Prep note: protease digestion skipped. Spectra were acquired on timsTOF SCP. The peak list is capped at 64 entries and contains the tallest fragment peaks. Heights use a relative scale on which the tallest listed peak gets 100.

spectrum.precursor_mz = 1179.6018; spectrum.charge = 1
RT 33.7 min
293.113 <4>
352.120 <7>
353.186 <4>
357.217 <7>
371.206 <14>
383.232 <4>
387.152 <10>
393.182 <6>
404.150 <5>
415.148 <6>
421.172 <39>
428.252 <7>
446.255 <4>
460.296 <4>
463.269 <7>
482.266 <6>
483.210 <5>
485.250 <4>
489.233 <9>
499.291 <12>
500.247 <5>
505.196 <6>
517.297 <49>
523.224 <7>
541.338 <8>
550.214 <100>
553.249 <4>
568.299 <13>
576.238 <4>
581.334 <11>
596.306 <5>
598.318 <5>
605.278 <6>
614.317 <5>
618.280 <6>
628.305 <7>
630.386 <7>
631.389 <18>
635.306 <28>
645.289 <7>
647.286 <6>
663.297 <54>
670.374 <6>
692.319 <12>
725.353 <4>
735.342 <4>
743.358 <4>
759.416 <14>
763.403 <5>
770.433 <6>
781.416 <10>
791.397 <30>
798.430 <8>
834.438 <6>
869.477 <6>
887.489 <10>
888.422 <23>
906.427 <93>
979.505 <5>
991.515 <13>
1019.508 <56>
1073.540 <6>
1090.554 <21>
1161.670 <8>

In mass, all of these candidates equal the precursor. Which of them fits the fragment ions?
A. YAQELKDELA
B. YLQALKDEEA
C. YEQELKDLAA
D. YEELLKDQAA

Answer: C

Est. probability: 99%
Peaks accounted for: 517.297: y(5) | 630.386: y(6) | 759.416: y(7) | 887.489: y(8) | 293.113: b(2) | 421.172: b(3) | 550.214: b(4) | 663.297: b(5) | 791.397: b(6) | 906.427: b(7) | 1019.508: b(8) | 1090.554: b(9) | 499.291: y(5)-H2O | 869.477: y(8)-H2O | 645.289: b(5)-H2O | 888.422: b(7)-H2O | 1073.540: b(9)-NH3 | 393.182: a(3) | 635.306: a(5) | 763.403: a(6) | 991.515: a(8) | 357.217: internal LKD | 387.152: internal EQE | 428.252: internal KDLA